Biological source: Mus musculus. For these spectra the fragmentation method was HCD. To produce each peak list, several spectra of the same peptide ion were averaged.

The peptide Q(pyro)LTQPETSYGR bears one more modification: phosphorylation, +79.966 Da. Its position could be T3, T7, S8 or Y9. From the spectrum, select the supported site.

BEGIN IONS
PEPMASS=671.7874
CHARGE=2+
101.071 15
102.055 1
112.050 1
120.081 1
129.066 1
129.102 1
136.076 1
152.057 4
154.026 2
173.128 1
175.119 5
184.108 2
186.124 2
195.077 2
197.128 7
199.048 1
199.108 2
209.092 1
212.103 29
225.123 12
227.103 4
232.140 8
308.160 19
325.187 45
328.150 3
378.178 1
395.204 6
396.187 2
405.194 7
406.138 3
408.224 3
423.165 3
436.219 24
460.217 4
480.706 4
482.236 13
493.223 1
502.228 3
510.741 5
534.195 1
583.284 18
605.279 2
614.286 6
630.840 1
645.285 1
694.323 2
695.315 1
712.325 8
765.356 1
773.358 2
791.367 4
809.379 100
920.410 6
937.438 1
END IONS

site: T3 | peptide: Q(pyro)LT(ph)QPETSYGR. Placement on T3 fits y(5) at 583.284, y(6) at 712.325 and y(7) at 809.379; placement on T7 does not. T3 fits y(4) at 482.236, y(5) at 583.284 and y(7) at 809.379; the alternative, S8, fails to. Putting the modification on T3 matches y(4) at 482.236, y(5) at 583.284 and y(7) at 809.379; putting it on Y9 does not.

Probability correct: 99%
Annotation:
| m/z | ion |
|---|---|
| 809.379 | y(7) |
| 436.219 | b(4)-98 |
| 308.160 | b(3)-98 |
| 583.284 | y(5) |
| 101.071 | imm. Q |
| 482.236 | y(4) |
| 225.123 | b(2) |
| 232.140 | y(2) |
| 712.325 | y(6) |
| 197.128 | a(2) |
| 405.194 | y(7)^2+ |
| 395.204 | y(3) |
| 920.410 | y(8)-17 |
| 510.741 | y(9)-98^2+ |
| 175.119 | y(1) |
| 791.367 | y(7)-18 |
| 227.103 | internal-PE |
| 460.217 | y(8)-18^2+ |
| 406.138 | b(3) |
| 328.150 | internal-PET |
| 423.165 | internal-LT(ph)Q |
| 396.187 | y(7)-18^2+ |
| 199.108 | internal-PE-28 |
| 937.438 | y(8) |
| 209.092 | internal-PE-18 |
| 102.055 | imm. E |
| 534.195 | b(4) |
| 378.178 | y(3)-17 |
| 136.076 | imm. Y |